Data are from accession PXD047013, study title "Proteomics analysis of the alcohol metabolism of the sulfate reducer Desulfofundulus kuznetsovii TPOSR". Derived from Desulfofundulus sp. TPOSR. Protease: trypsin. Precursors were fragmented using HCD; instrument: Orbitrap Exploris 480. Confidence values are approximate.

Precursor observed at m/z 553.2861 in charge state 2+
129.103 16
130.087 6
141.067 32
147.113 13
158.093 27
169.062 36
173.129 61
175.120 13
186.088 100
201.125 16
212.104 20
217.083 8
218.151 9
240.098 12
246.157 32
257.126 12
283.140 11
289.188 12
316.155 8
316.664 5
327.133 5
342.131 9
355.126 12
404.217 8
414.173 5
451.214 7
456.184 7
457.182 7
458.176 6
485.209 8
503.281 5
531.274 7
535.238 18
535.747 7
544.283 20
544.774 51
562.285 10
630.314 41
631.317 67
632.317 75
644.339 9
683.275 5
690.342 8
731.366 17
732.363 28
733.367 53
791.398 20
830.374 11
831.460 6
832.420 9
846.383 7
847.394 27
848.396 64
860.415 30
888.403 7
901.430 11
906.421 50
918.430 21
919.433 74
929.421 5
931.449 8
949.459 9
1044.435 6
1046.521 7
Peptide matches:
#1 RTGLSESEAR (confident)
Chemical formula: C43H76N16O18 | Monoisotopic mass: 1104.5523 Da | Bonds covered: 6 of 9 | Source protein: NADPH-dependent 2,4-dienoyl-CoA reductase, sulfur reductase (SAMN02745219_03268, A0A1M6LXL7) | Position in protein: 351-360 | Peptide ends: one end was not made by the enzyme
Peak labels: 175.120 = y1 | 246.157 = y2 | 791.398 = y7 | 949.459 = y9 | 644.339 = b6 | 731.366 = b7 | 860.415 = b8 | 931.449 = b9 | 158.093 = y1-NH3 | 832.420 = a8 | 544.283 = precursor-H2O++ | 544.774 = precursor-NH3++